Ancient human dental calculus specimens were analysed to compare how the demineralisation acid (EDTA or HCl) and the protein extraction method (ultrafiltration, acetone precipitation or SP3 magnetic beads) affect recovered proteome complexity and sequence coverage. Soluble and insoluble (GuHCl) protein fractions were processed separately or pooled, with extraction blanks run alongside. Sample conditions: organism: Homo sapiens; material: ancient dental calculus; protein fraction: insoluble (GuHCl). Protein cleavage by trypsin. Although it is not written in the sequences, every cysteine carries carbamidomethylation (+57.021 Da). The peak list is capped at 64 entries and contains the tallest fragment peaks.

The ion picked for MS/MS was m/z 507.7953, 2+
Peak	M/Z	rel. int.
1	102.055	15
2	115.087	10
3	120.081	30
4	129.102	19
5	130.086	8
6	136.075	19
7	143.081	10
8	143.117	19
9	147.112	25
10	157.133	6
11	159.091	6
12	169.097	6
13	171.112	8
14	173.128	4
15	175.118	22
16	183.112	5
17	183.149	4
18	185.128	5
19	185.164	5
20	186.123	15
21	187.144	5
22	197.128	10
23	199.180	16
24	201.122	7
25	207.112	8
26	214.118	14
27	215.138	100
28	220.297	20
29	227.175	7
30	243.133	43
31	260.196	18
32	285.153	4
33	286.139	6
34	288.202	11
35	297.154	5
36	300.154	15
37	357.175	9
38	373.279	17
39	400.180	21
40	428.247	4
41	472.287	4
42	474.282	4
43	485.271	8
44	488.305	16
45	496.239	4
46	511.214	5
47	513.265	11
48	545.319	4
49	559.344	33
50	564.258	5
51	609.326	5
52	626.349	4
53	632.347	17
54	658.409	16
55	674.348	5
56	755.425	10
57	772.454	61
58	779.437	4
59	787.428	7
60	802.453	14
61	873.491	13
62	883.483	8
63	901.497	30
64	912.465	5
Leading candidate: LENVADLLK
Certainty: 99%
PTMs: none
Monoisotopic mass: 1013.5757 Da
Mass error: +0.3 ppm
Matched intensity: 63%
Measured neutral mass: 1013.576 Da
Residues whose order the peaks leave open: none
Peak labels:
imm. E	102.055
y1-H2O	129.102
y1-NH3	130.086
internal VA-CO	143.117
y1	147.112
internal VA	171.112
internal NV-CO	186.123
internal LL-CO	199.180
internal NV	214.118
a2	215.138
internal LL	227.175
b2	243.133
y2	260.196
internal NVA	285.153
internal VAD	286.139
internal ADL	300.154
b3	357.175
y3	373.279
internal NVAD	400.180
y4	488.305
y5	559.344
y6	658.409
y7-NH3	755.425
y7	772.454
y8-H2O	883.483
y8	901.497